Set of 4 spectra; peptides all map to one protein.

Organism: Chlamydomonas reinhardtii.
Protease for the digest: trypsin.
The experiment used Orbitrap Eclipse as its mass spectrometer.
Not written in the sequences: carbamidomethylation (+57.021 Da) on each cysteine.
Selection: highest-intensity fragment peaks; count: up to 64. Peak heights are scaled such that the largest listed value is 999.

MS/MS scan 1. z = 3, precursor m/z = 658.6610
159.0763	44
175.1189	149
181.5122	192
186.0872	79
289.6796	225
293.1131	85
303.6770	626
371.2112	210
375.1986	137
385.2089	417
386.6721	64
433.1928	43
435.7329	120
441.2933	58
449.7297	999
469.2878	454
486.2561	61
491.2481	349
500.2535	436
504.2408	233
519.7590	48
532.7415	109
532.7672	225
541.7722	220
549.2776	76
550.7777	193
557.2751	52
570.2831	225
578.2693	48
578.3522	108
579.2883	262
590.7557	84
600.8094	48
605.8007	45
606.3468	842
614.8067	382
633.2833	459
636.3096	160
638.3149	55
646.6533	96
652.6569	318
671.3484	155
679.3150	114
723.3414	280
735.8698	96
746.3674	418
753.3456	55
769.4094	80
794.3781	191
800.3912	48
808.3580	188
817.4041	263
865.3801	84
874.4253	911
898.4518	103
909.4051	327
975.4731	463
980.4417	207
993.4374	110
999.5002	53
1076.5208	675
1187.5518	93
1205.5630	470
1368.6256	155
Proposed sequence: RIAQHYETTGALEEAER
Conf.: high
Ions assigned: 159.0763 -> int. TG, 175.1189 -> y1, 293.1131 -> int. YE, 303.6770 -> b5²⁺, 375.1986 -> y3, 385.2089 -> b6²⁺, 441.2933 -> a4, 449.7297 -> b7²⁺, 469.2878 -> b4, 491.2481 -> b8-H2O²⁺, 500.2535 -> b8²⁺, 504.2408 -> y4, 541.7722 -> b9-H2O²⁺, 550.7777 -> b9²⁺, 570.2831 -> b10-H2O²⁺, 578.3522 -> a5, 579.2883 -> b10²⁺, 605.8007 -> b11-H2O²⁺, 606.3468 -> b5, 614.8067 -> b11²⁺, 633.2833 -> y5, 652.6569 -> p-H2O³⁺, 671.3484 -> b12²⁺, 735.8698 -> b13²⁺, 746.3674 -> y6, 753.3456 -> y13²⁺, 769.4094 -> b6, 800.3912 -> b14²⁺, 817.4041 -> y7, 874.4253 -> y8, 898.4518 -> b7, 975.4731 -> y9, 999.5002 -> b8, 1076.5208 -> y10, 1187.5518 -> y11-H2O, 1205.5630 -> y11, 1368.6256 -> y12
Apparently also in the isolation window: RGNYSTEGQADASSSWTR, 3+, precursor 658.30. Ions: 549.2776 -> y4, 578.2693 -> b5, 636.3096 -> y5, 679.3150 -> b6, 723.3414 -> y6, 794.3781 -> y7, 808.3580 -> b7, 865.3801 -> b8, 909.4051 -> y8, 980.4417 -> y9, 993.4374 -> b9

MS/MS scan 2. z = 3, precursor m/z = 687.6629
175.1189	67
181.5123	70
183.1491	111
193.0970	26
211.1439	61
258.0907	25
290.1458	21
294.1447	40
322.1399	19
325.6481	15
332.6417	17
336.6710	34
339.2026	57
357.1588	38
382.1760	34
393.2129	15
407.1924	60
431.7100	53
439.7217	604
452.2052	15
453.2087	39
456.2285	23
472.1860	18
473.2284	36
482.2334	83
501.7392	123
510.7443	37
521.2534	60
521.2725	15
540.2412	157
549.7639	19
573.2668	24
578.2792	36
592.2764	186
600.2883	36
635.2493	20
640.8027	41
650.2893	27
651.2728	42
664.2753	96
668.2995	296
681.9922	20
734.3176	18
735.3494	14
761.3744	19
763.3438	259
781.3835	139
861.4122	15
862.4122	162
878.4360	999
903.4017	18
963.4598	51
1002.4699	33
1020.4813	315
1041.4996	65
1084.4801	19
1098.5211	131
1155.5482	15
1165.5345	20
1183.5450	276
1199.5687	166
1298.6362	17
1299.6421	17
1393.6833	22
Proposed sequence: KYDPCVVTGYPIQSYDR
Conf.: high
Ions assigned: 175.1189 -> y1, 183.1491 -> int. PI-CO, 211.1439 -> int. PI, 258.0907 -> int. PC, 290.1458 -> y2, 322.1399 -> int. TGY, 325.6481 -> y5-H2O²⁺, 332.6417 -> b5²⁺, 339.2026 -> int. PIQ, 357.1588 -> int. PCV, 382.1760 -> b6²⁺, 407.1924 -> b3, 431.7100 -> b7²⁺, 439.7217 -> y7²⁺, 453.2087 -> y3, 456.2285 -> int. PCVV, 472.1860 -> int. DPCV, 473.2284 -> b8-H2O²⁺, 482.2334 -> b8²⁺, 501.7392 -> b9-H2O²⁺, 510.7443 -> b9²⁺, 521.2534 -> y8²⁺, 540.2412 -> y4, 549.7639 -> y9²⁺, 592.2764 -> b10²⁺, 600.2883 -> y10²⁺, 640.8027 -> b11²⁺, 650.2893 -> y5-H2O, 651.2728 -> y5-NH3, 664.2753 -> b5, 668.2995 -> y5, 681.9922 -> p-NH3³⁺, 735.3494 -> a6, 761.3744 -> b13²⁺, 763.3438 -> b6, 781.3835 -> y6, 861.4122 -> y7-NH3, 862.4122 -> b7, 878.4360 -> y7, 963.4598 -> b8, 1002.4699 -> b9-H2O, 1020.4813 -> b9, 1041.4996 -> y8, 1098.5211 -> y9, 1155.5482 -> a10, 1165.5345 -> b10-H2O, 1183.5450 -> b10, 1199.5687 -> y10, 1298.6362 -> y11, 1299.6421 -> y11 M+1, 1393.6833 -> b12

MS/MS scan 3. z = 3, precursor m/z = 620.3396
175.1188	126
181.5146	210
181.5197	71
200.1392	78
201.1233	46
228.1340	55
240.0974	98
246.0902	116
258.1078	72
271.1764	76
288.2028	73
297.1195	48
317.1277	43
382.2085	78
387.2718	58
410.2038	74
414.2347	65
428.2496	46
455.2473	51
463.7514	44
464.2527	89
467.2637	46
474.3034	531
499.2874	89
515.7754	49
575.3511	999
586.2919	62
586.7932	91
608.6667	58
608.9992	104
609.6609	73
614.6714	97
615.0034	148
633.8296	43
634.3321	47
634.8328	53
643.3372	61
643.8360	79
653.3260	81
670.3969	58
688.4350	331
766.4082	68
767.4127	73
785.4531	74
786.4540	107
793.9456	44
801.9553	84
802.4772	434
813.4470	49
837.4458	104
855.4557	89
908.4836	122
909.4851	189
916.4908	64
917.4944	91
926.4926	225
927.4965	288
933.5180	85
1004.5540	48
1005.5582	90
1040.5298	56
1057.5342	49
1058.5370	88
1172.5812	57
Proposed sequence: EQGLKDIAAMNLTSVLR
Conf.: high
Ions assigned: 175.1188 -> y1, 200.1392 -> int. NL-CO, 228.1340 -> int. NL, 240.0974 -> b2-H2O, 246.0902 -> int. MN, 258.1078 -> b2, 271.1764 -> y2-NH3, 288.2028 -> y2, 297.1195 -> b3-H2O, 317.1277 -> int. AMN, 387.2718 -> y3, 410.2038 -> b4-H2O, 414.2347 -> int. GLKD, 428.2496 -> int. KDIA, 463.7514 -> b9²⁺, 467.2637 -> y8²⁺, 474.3034 -> y4, 575.3511 -> y5, 586.2919 -> b11²⁺, 633.8296 -> b12-H2O²⁺, 634.3321 -> b12-H2O²⁺ M+1, 634.8328 -> b12-H2O²⁺ M+2, 643.8360 -> y12-NH3²⁺, 653.3260 -> b6-H2O, 688.4350 -> y6, 766.4082 -> b7-H2O, 785.4531 -> y7-NH3, 802.4772 -> y7, 837.4458 -> b8-H2O, 855.4557 -> b8, 908.4836 -> b9-H2O, 916.4908 -> y8-NH3, 926.4926 -> b9, 933.5180 -> y8, 1004.5540 -> y9, 1057.5342 -> b10

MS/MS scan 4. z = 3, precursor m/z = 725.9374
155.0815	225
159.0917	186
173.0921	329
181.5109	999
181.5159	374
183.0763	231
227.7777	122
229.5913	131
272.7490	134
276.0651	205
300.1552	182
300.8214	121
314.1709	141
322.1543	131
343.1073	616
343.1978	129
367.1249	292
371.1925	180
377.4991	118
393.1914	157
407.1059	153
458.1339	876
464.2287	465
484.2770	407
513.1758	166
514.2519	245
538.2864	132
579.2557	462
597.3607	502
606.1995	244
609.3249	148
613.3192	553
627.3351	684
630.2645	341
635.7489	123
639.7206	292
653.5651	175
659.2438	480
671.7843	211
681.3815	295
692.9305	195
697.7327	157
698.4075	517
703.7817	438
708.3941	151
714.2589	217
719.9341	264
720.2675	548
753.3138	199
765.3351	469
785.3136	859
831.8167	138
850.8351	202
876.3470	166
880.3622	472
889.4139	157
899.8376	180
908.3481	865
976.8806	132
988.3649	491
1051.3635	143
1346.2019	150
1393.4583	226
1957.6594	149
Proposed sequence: EACDMYM(+15.99)HNQDWDAAM(+15.99)R
Conf.: high
Ions assigned: 159.0917 -> immonium W, 173.0921 -> a2, 183.0763 -> b2-H2O, 276.0651 -> int. CD, 322.1543 -> y2, 343.1073 -> b3-H2O, 393.1914 -> y3, 407.1059 -> int. CDM, 458.1339 -> b4-H2O, 464.2287 -> y4, 579.2557 -> y5, 630.2645 -> y10²⁺, 639.7206 -> b10-H2O²⁺, 659.2438 -> y15³⁺, 671.7843 -> y11-CH4SO²⁺, 697.7327 -> b11-NH3²⁺, 703.7817 -> y11²⁺, 719.9341 -> p-H2O³⁺, 720.2675 -> p-NH3³⁺, 753.3138 -> y12-CH4SO²⁺, 765.3351 -> y6, 785.3136 -> y12²⁺, 850.8351 -> y13²⁺, 876.3470 -> y14-CH4SO²⁺, 880.3622 -> y7, 899.8376 -> y14-NH3²⁺, 908.3481 -> y14²⁺, 988.3649 -> y15²⁺, 1393.4583 -> b11-H2O

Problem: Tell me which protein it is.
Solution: Intraflagellar transport protein 172 (IFT172, Q5DM57).